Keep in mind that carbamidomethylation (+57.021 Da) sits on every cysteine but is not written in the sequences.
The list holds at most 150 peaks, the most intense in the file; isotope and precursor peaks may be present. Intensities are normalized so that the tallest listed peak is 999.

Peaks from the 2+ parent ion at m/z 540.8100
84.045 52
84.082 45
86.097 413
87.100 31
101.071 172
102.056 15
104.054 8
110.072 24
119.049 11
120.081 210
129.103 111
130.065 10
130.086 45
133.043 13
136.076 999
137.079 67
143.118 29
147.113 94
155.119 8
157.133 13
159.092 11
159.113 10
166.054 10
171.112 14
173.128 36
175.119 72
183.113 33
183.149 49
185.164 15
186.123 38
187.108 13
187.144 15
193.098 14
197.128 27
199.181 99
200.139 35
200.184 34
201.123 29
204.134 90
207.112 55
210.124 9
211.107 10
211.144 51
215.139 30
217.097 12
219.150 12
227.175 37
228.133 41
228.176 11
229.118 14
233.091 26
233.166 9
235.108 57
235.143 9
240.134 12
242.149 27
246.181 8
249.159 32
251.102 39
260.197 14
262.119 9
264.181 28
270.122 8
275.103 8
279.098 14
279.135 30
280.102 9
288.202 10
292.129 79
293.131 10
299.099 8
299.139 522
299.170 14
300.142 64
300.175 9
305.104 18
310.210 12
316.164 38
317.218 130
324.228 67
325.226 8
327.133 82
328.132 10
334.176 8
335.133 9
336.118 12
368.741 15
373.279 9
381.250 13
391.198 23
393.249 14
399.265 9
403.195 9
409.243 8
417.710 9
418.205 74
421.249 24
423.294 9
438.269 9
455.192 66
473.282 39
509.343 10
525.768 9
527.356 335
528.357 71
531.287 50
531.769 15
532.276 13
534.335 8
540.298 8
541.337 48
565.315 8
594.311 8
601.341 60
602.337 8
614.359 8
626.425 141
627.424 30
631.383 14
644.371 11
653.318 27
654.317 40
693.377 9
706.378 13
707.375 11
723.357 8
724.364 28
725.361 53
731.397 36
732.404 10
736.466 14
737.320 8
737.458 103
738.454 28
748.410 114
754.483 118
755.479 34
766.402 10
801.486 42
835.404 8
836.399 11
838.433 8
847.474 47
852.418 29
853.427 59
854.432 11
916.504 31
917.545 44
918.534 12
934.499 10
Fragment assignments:
  147.113 y1 +K
  204.134 y2 +G
  317.218 y3 +L
  527.356 y5 +PI
  264.181 y5^2
  626.425 y6 +V
  754.483 y7 +Q
  917.545 y8 +Y
  327.133 b2 +YY
  455.192 b3 +Q
  934.499 b8
  129.103 y1-H2O
  130.086 y1-NH3
  186.123 y2-H2O
  187.108 y2-NH3
  737.458 y7-NH3
  299.139 a2
  143.118 internal LG-CO
  171.112 internal LG
  183.149 internal PI-CO
  197.128 internal VP
  199.181 internal IL-CO
  200.139 internal QV-CO
  211.144 internal PI
  227.175 internal IL
  228.133 internal QV
  292.129 internal YQ
  310.210 internal VPI
  324.228 internal PIL
  381.250 internal PILG
  391.198 internal YQV
  423.294 internal VPIL
  438.269 internal QVPI
  84.045 Imm-Q-NH3
  84.082 Imm-K-NH3
  86.097 Imm-L/I
  101.071 Imm-Q
  136.076 Imm-Y
  87.100 Imm-L/I 13C
  137.079 Imm-Y 13C
  200.184 internal IL-CO 13C
  228.176 internal IL 13C
  293.131 internal YQ 13C
  300.142 a2 13C
  528.357 y5 13C
  627.424 y6 13C
  738.454 y7-NH3 13C
Rank 1: YYQVPILGK
Confidence in the match: 0.99
Modified residues: none; Theoretical neutral mass: 1079.6015 Da; Precursor mass error: +3.6 ppm; Share of listed intensity explained: 67%; Bonds covered: 7 of 8; Precursor neutral mass: 1079.605 Da; Order not fixed by the main ion series: P5-I6

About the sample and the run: Sample from Psylliodes chrysocephalus. Recorded for this sample: material: whole body, adult females (pool of 4). Protease used: trypsin. Run on Q Exactive, fragmented with HCD.